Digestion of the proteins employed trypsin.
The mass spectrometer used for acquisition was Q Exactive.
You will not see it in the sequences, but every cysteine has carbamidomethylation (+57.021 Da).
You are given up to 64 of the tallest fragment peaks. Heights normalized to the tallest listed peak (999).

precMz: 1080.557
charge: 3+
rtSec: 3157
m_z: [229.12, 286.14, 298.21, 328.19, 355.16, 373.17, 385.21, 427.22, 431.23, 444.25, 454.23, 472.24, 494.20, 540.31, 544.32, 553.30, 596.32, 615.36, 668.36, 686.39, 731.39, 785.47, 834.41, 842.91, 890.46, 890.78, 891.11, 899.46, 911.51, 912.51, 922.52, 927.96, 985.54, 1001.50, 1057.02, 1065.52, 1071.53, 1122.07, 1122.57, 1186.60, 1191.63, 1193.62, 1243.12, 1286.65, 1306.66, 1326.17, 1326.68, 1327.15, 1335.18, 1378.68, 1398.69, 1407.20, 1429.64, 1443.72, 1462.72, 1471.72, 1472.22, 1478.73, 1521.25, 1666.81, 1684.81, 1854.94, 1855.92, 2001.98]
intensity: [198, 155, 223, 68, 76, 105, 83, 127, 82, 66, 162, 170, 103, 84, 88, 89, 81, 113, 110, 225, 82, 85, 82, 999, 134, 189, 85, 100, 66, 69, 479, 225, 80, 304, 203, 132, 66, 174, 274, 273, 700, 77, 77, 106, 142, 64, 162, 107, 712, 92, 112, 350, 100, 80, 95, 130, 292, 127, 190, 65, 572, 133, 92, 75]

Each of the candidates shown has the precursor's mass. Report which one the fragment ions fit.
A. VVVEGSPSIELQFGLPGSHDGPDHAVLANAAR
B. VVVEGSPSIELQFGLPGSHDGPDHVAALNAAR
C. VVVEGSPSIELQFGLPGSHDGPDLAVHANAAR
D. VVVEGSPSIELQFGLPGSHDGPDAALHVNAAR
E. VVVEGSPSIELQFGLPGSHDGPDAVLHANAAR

Option B. Count the b and y ions that match: 27 for A, 29 for B, 25 for C, 25 for D and 25 for E.

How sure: 99%
Identified fragments: 229.12 (VE internal), 286.14 (VEG internal), 298.21 (b3), 328.19 (VVE internal), 373.17 (VEGS internal), 385.21 (VVEG internal), 427.22 (PSIE internal), 431.23 (y4), 494.20 (PGSHD internal), 540.31 (PSIEL internal), 544.32 (y5), 553.30 (b6-H2O), 596.32 (y12++), 615.36 (y6), 668.36 (b7), 686.39 (y7), 785.47 (y8), 834.41 (y17-NH3++), 842.91 (y17++), 890.46 (y18-H2O++), 899.46 (y18++), 922.52 (y9), 927.96 (y19++), 1001.50 (y20++), 1057.02 (y21-NH3++), 1065.52 (y21++), 1122.07 (y22++), 1122.57 (y22++ 13C), 1186.60 (y23++), 1191.63 (y12), 1243.12 (y24++), 1286.65 (y25++), 1306.66 (y13), 1326.17 (y26-H2O++), 1326.68 (y26-NH3++), 1335.18 (y26++), 1378.68 (y27++), 1398.69 (y28-NH3++), 1407.20 (y28++), 1443.72 (y14), 1462.72 (y29-H2O++), 1471.72 (y29++), 1472.22 (y29++ 13C), 1521.25 (y30++), 1666.81 (y17-H2O), 1684.81 (y17), 1854.94 (y19), 2001.98 (y20)